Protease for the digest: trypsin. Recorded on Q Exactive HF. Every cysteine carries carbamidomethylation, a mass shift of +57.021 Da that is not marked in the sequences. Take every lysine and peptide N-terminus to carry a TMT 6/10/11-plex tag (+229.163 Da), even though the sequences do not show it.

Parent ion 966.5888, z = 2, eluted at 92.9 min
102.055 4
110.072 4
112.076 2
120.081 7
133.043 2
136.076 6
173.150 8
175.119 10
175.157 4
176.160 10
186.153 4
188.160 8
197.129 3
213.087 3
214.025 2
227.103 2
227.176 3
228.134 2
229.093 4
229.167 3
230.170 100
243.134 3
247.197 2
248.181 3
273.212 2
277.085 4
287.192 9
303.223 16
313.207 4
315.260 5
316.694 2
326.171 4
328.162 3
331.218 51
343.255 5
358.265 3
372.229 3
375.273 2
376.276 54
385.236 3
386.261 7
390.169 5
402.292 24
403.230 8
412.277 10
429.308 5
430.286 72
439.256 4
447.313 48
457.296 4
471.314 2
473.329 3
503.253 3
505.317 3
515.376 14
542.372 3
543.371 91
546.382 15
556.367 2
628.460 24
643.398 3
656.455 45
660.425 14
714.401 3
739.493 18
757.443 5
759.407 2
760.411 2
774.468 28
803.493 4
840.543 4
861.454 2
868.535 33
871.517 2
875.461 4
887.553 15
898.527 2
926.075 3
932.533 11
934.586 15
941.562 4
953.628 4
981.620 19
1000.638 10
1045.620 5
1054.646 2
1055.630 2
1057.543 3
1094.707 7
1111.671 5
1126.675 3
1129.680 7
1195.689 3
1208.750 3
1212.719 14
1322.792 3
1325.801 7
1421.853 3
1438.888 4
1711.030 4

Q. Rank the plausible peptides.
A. TVLIM[Oxidation]ELINNVAK 0.99

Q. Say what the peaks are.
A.
- imm E, 102.055
- LI internal, 227.176
- IN internal, 228.134
- NN internal, 229.093
- cleaved tag, 230.170
- EL internal, 243.134
- M[Oxidation]E internal, 277.085
- a1, 303.223
- NNV internal, 328.162
- b1, 331.218
- y1-H2O, 358.265
- y1, 376.276
- IM[Oxidation]E internal, 390.169
- a2, 402.292
- b2-H2O, 412.277
- b2, 430.286
- y2, 447.313
- LIM[Oxidation]E internal, 503.253
- a3, 515.376
- b3, 543.371
- y3, 546.382
- a4, 628.460
- y4-NH3, 643.398
- b4, 656.455
- y4, 660.425
- b5-CH4SO, 739.493
- y5-NH3, 757.443
- y5, 774.468
- b5, 803.493
- b6-CH4SO, 868.535
- y6, 887.553
- b6, 932.533
- prec-CH4SO++, 934.586
- b7-CH4SO, 981.620
- y7, 1000.638
- b7, 1045.620
- b8-CH4SO, 1094.707
- y8-H2O, 1111.671
- y8, 1129.680
- b9-CH4SO, 1208.750
- y9-CH4SO, 1212.719
- b10-CH4SO, 1322.792
- y10-CH4SO, 1325.801
- b11-CH4SO, 1421.853
- y11-CH4SO, 1438.888

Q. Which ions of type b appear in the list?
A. b1, b2, b3, b4, b5, b6 and b7.

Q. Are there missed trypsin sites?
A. Zero missed sites.